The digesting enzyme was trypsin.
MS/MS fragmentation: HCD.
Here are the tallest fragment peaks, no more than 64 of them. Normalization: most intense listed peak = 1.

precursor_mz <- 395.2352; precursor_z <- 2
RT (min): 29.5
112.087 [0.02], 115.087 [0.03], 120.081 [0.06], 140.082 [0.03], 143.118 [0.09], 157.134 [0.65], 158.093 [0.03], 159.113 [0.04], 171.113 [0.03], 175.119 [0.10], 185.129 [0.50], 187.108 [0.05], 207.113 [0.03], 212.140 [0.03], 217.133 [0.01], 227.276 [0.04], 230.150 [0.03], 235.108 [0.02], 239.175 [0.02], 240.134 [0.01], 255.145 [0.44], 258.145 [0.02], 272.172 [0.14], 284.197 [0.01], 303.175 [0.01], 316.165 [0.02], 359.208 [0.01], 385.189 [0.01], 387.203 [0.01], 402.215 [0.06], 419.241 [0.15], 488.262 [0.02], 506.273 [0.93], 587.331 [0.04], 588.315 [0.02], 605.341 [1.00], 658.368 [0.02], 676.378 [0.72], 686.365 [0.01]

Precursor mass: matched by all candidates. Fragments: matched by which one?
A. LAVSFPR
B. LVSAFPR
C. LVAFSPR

A

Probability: 99%
Peak identities: 112.087 immonium R-NH3 | 120.081 immonium F | 143.118 int. AV-CO | 157.134 a2 | 158.093 y1-NH3 | 159.113 int. VS-CO | 171.113 int. AV | 175.119 y1 | 185.129 b2 | 187.108 int. VS | 207.113 int. SF-CO | 235.108 int. SF | 240.134 int. AVS-H2O | 255.145 y2-NH3 | 258.145 int. AVS | 272.172 y2 | 284.197 b3 | 303.175 y5^2+ | 402.215 y3-NH3 | 419.241 y3 | 488.262 y4-H2O | 506.273 y4 | 587.331 y5-H2O | 588.315 y5-NH3 | 605.341 y5 | 658.368 y6-H2O | 676.378 y6